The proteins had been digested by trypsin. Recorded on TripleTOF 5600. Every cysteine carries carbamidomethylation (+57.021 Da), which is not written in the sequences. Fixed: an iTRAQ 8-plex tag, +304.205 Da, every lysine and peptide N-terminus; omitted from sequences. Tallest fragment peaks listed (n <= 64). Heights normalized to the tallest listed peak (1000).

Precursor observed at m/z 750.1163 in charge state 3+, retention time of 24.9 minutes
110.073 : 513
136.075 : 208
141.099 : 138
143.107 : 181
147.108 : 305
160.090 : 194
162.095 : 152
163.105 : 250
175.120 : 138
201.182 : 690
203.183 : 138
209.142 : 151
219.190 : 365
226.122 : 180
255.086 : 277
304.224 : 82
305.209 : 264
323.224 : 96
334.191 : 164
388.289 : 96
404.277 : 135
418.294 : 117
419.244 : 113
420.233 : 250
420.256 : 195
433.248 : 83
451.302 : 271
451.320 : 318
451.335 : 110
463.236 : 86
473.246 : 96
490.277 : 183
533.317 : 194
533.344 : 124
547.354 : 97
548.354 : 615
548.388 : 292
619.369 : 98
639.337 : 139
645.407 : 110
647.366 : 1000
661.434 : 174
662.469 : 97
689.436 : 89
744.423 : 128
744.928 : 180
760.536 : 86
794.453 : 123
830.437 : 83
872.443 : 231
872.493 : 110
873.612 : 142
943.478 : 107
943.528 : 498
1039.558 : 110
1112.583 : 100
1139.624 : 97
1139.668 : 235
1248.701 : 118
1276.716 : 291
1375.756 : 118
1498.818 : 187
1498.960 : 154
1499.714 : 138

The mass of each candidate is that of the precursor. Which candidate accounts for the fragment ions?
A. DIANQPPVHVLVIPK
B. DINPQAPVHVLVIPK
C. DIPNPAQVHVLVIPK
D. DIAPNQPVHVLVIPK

Answer: B, DINPQAPVHVLVIPK.

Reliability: 0.99
Annotation:
- y1, 451.320
- y4, 760.536
- y5, 873.612
- b1, 420.233
- b2, 533.317
- b3, 647.366
- b4, 744.423
- b5, 872.493
- b6, 943.528
- b8, 1139.624
- b9, 1276.716
- b10, 1375.756
- b11++, 744.928
- b12++, 794.453
- a3, 619.369
- a9, 1248.701
- int(PVH), 334.191
- int(PVHVLV), 645.407
- imm. H, 110.073